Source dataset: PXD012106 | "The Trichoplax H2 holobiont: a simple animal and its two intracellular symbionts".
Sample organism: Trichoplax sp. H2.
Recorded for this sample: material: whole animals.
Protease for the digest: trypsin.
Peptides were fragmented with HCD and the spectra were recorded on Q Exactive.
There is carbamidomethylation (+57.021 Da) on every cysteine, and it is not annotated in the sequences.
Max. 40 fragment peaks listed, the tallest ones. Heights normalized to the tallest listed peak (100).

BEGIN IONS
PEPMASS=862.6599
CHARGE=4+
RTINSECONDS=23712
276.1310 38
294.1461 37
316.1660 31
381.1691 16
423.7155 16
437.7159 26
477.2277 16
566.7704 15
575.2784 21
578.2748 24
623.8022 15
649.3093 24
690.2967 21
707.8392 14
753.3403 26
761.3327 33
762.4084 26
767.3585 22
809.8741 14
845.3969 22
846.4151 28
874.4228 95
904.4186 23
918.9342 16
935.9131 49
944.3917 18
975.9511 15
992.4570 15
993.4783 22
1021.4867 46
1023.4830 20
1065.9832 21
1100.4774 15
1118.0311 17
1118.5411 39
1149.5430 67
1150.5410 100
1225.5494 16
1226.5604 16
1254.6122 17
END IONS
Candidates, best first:
1) FRCPEALFQPAFLGMESAGIHETTYNSVM[Oxidation]K (prob. 85%)
2) other (prob. 15%)
Modified residues: oxidation on M29; Chemical formula: C153H231N39O46S3; Monoisotopic mass: 3446.6098 Da; Mass error: +0.2 ppm; Precursor neutral mass: 3446.610 Da
Peak labels: {"b7": 874.4228, "b9": 1149.5430, "y17^2": 935.9131, "b8": 1021.4867, "FQ internal": 276.1310, "y2": 294.1461, "b6": 761.3327, "PAF internal": 316.1660, "b7^2": 437.7159, "b9^2": 575.2784, "b5": 690.2967, "y19^2": 1065.9832, "y10 13C": 1226.5604, "y10": 1225.5494, "b6^2": 381.1691, "y18^2": 992.4570, "b9-NH3^2": 566.7704, "b10^2": 623.8022}